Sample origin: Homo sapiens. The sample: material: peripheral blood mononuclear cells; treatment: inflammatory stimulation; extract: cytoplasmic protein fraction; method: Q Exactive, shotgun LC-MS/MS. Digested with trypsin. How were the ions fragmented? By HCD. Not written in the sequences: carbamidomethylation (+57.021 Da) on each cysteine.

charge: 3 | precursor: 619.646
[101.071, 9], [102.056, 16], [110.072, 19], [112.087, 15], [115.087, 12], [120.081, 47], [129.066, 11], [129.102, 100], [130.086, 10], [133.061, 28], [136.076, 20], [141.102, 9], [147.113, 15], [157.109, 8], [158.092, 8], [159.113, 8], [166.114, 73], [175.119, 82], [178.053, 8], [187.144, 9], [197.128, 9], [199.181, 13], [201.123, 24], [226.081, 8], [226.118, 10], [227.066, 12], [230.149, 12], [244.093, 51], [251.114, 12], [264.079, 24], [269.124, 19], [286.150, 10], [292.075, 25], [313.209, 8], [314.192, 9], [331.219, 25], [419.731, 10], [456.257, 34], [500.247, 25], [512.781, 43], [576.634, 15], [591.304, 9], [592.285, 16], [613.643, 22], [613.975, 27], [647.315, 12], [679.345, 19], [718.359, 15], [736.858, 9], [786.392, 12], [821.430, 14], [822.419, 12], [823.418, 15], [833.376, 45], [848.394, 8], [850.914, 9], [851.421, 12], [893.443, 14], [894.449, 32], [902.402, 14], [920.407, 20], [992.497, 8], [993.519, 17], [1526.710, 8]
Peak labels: 102.056 a1, 112.087 immonium R-NH3, 120.081 immonium F, 136.076 immonium Y, 157.109 y1-H2O, 158.092 y1-NH3, 166.114 y2(2+), 175.119 y1, 201.123 internal VT, 230.149 internal TK, 269.124 b2-NH3, 286.150 b2, 313.209 y2-H2O, 314.192 y2-NH3, 331.219 y2, 419.731 y6(2+), 500.247 b4, 512.781 y8(2+), 576.634 y14(3+), 591.304 y4-H2O, 592.285 y4-NH3, 613.643 prec-H2O(3+), 613.975 prec-NH3(3+), 647.315 b5, 679.345 y11(2+), 718.359 b6, 736.858 y12(2+), 786.392 y13(2+), 821.430 y6-NH3, 833.376 b7, 902.402 b8-H2O, 920.407 b8, 1526.710 b13
Match: ERVDFADSVTKYDRR - confident
Modified residues: none
Molecular formula: C79H125N25O27
Intensity explained: 56%
Protein match: Unconventional myosin-If (MYO1F, O00160)
Protein's organism: Homo sapiens
Measured neutral mass: 1855.916 Da